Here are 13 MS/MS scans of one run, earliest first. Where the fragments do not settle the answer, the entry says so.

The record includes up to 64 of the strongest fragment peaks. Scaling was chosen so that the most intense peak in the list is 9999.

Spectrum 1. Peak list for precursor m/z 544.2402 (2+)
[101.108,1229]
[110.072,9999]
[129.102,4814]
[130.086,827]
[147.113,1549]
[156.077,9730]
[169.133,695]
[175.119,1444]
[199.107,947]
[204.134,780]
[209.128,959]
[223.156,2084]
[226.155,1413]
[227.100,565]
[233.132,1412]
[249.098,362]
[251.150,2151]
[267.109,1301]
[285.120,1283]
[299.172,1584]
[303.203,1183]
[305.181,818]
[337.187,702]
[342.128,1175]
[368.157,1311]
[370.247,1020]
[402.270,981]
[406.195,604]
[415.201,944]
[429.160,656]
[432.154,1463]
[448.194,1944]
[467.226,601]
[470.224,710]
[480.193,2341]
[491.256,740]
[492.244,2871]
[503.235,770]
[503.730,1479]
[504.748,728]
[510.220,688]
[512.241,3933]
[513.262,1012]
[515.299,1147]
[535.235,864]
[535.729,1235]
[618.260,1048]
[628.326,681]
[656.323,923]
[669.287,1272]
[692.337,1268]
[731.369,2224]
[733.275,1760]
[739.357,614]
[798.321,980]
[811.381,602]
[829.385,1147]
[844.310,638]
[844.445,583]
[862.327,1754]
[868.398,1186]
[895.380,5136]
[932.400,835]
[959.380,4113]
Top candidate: unknown

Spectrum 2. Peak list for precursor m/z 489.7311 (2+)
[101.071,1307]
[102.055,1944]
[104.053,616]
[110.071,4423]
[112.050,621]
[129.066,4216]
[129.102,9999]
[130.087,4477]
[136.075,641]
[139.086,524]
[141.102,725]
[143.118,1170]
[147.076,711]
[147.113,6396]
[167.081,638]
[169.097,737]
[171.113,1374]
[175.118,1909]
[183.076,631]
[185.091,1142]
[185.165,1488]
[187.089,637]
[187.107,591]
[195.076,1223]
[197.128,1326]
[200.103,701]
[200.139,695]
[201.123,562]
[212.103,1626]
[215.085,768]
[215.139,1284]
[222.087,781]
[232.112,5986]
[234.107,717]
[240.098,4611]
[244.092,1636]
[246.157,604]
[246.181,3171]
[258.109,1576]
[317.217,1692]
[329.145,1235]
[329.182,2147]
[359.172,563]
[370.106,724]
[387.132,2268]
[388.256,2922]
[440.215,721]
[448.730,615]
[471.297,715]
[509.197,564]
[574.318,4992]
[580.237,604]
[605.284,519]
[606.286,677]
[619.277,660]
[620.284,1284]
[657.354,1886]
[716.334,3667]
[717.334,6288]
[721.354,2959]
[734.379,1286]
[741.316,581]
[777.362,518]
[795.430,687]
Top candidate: EQM[Oxidation]GEAAVK
Probability correct: 0.95
Error: -1.2 ppm
Fragment assignments: 101.071 = imm(Q) | 102.055 = a1 | 104.053 = imm(M) | 129.102 = y1-H2O | 130.087 = y1-NH3 | 147.113 = y1 | 240.098 = b2-H2O | 246.181 = y2 | 258.109 = b2 | 317.217 = y3 | 329.145 = int(GEAA) | 387.132 = b3-H2O | 388.256 = y4 | 574.318 = y6 | 657.354 = y7-CH4SO | 721.354 = y7

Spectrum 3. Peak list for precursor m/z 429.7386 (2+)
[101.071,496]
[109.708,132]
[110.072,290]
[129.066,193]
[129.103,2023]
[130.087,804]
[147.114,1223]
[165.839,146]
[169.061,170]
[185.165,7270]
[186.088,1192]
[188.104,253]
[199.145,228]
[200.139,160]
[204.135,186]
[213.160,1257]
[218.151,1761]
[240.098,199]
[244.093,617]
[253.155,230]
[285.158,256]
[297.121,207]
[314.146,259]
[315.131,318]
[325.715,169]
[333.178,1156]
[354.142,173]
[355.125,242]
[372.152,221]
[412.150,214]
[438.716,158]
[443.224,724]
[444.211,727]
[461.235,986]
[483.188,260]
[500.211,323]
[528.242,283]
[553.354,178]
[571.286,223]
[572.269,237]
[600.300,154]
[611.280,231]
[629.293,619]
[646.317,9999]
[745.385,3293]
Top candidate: not identified

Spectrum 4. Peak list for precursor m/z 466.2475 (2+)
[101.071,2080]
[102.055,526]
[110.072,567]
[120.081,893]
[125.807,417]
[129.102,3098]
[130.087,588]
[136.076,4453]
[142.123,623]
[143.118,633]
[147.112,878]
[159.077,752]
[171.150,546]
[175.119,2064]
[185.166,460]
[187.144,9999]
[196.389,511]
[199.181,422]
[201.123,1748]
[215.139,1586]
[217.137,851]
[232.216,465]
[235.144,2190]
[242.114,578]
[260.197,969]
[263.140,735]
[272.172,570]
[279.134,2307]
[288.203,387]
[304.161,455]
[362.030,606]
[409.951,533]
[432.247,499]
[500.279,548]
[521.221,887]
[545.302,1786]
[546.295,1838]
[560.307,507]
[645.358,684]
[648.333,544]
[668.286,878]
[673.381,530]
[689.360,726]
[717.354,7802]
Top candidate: TIGDLQER
Probability correct: 0.80
Fragment assignments: 101.071 = imm(Q) | 102.055 = imm(E) | 175.119 = y1 | 187.144 = a2 | 215.139 = b2 | 304.161 = y2 | 545.302 = y4 | 717.354 = y6

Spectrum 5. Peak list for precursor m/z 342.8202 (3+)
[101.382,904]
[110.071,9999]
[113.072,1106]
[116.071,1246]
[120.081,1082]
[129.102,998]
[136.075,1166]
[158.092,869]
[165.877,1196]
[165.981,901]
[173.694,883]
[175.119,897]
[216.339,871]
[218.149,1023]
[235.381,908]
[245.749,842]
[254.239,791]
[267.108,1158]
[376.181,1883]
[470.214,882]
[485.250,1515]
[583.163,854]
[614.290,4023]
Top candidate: no peptide assigned

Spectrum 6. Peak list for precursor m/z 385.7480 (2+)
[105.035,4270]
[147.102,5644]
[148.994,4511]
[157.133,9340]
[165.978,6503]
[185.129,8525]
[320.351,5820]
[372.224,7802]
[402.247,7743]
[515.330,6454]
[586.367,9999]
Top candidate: LAALAGVR
Probability correct: 0.90
Error: +0.6 ppm; From protein: DUF1694 domain-containing protein (PV946_18275, A0A9Q3QIY2); Protein's organism: Bacillus amyloliquefaciens
Fragment assignments: 157.133 = a2 | 185.129 = b2 | 402.247 = y4 | 515.330 = y5 | 586.367 = y6

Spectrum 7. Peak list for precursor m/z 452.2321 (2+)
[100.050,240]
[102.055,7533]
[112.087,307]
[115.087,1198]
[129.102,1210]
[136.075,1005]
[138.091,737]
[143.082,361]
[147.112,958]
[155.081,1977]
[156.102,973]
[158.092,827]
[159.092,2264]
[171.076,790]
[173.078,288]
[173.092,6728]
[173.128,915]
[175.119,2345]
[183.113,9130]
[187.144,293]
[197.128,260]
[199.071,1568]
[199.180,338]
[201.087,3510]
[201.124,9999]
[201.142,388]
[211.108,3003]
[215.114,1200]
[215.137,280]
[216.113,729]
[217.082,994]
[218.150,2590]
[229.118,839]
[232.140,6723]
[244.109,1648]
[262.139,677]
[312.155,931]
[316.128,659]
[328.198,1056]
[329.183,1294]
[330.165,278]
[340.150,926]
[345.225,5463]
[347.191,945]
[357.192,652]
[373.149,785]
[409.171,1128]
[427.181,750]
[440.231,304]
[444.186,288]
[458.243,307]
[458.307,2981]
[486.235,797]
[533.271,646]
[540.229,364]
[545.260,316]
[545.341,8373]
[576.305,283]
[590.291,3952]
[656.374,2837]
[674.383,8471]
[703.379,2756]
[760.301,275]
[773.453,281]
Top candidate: AELGWEAK
Probability correct: 0.95
Error: -0.1 ppm
Fragment assignments: 102.055 = imm(E) | 129.102 = y1-H2O | 147.112 = y1 | 159.092 = imm(W) | 173.092 = a2 | 201.087 = b2 | 201.124 = y2-NH3 | 218.150 = y2 | 329.183 = y3-H2O | 330.165 = y3-NH3 | 347.191 = y3 | 357.192 = int(LGW) | 373.149 = int(GWE) | 444.186 = int(GWEA) | 486.235 = int(ELGW) | 533.271 = y4 | 590.291 = y5 | 703.379 = y6

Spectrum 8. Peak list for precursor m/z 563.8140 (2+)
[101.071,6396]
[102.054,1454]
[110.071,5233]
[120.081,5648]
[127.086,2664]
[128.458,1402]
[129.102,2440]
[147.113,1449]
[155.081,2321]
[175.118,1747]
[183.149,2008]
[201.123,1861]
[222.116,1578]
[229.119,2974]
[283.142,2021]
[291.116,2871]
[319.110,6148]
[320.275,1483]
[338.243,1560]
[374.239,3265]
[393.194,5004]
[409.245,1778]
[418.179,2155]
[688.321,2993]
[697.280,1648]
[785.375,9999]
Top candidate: unassigned

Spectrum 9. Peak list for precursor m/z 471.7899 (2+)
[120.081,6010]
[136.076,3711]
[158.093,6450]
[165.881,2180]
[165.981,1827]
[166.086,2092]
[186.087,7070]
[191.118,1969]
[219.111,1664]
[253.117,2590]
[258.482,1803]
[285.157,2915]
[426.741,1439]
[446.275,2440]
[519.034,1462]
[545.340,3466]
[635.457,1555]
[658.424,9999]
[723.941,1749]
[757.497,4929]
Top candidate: NAVLVLTGR
Probability correct: 0.85
Error: -0.6 ppm
Fragment assignments: 158.093 = a2 | 186.087 = b2 | 285.157 = b3 | 446.275 = y4 | 545.340 = y5 | 658.424 = y6 | 757.497 = y7

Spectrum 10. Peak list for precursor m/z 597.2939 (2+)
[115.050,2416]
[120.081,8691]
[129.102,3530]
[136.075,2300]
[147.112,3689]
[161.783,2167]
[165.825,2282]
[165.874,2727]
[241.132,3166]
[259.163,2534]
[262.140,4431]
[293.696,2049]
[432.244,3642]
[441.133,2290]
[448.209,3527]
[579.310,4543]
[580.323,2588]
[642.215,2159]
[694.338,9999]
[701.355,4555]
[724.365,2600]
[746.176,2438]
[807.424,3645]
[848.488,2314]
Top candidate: not identified

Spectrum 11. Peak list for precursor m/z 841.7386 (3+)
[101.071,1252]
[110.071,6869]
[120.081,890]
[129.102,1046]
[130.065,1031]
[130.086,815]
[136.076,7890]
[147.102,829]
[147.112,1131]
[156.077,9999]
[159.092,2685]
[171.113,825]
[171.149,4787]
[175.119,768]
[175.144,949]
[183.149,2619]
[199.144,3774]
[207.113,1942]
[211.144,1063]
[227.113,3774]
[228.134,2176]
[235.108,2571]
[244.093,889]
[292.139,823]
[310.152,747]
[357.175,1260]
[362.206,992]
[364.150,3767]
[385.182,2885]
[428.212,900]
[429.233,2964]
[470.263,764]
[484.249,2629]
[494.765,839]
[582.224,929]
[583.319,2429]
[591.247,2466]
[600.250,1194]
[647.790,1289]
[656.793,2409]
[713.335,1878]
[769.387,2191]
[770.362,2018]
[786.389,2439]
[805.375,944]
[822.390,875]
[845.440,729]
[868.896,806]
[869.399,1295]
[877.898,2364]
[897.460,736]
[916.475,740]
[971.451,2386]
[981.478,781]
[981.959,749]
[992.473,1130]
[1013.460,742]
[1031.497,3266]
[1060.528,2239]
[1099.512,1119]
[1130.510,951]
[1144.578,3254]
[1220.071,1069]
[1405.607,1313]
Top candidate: not identified

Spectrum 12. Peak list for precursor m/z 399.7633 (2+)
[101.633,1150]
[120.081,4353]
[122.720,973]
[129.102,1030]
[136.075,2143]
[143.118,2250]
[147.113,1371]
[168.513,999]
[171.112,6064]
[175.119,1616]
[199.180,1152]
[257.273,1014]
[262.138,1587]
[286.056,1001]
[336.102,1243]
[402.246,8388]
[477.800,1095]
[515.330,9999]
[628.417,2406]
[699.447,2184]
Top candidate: VALLLGGR
Probability correct: 0.45
Other contenders: VLALLGGR [0.30]
Fragment assignments, taking the likeliest candidate: 143.118 = a2 | 171.112 = b2 | 175.119 = y1 | 402.246 = y4 | 515.330 = y5 | 628.417 = y6 | 699.447 = y7

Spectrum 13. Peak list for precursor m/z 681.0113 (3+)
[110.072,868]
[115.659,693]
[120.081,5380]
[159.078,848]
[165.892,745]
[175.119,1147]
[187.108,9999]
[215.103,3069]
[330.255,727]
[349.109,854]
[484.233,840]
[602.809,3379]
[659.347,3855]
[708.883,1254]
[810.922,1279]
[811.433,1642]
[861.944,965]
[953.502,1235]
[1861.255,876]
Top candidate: no peptide assigned

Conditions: In terms of species, the sample is from Bacillus amyloliquefaciens. Shotgun proteomic profiling of the secreted proteins of the biocontrol strain Bacillus amyloliquefaciens Ba168 to identify antimicrobial proteins active against apple blue mold (Penicillium expansum). A single culture supernatant protein sample was analysed; no comparative groups. Culture supernatant proteins precipitated with ammonium sulfate, FASP digestion with trypsin, C18 desalting; nanoLC-MS/MS on C18 (60 min gradient) with Q Exactive, positive mode, data-dependent top10 HCD. Experimental condition: strain: Ba168 (CGMCC 6462); material: culture supernatant proteins; medium: inorganic nitrogen medium (glucose, ammonium sulfate); time: 72 h; extract: ammonium sulfate precipitate, tryptic digest. Protease for the digest: trypsin. Instrument for these spectra: Q Exactive.